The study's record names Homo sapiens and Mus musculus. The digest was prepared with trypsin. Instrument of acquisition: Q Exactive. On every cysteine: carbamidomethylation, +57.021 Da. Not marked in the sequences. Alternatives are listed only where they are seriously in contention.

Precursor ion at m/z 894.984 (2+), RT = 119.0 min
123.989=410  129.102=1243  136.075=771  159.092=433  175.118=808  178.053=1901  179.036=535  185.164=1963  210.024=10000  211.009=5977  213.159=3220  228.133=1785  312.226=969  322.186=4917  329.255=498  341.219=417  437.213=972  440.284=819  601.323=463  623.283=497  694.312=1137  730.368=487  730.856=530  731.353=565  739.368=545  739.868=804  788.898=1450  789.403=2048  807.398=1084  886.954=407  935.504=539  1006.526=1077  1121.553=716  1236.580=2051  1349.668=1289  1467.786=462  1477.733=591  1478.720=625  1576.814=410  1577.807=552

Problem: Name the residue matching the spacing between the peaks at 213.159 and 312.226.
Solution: The spacing of 99.067 matches valine (V), whose residue mass is 99.068.

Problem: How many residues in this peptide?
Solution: Number of residues: 16.

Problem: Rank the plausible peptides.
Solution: LVVEIDNAKLAADDFR [probable, 90%]

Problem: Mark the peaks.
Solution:
175.118 → y1
185.164 → a2
213.159 → b2
312.226 → b3
322.186 → y2
437.213 → y3
623.283 → y5
694.312 → y6
730.368 → y13-H2O++
730.856 → y13-NH3++
731.353 → y13-NH3++ iso1
739.368 → y13++
739.868 → y13++ iso1
788.898 → y14++
789.403 → y14++ iso1
807.398 → y7
935.504 → y8
1006.526 → y9
1467.786 → b14
1477.733 → y13
1576.814 → y14
1577.807 → y14 iso1

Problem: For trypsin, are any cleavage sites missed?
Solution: 1, C-terminal to K9.

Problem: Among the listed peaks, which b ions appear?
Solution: b2, b3 and b14.

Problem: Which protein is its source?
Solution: Keratin, type I cuticular Ha5 (KRT35, Q92764, Homo sapiens), residues 168 to 183.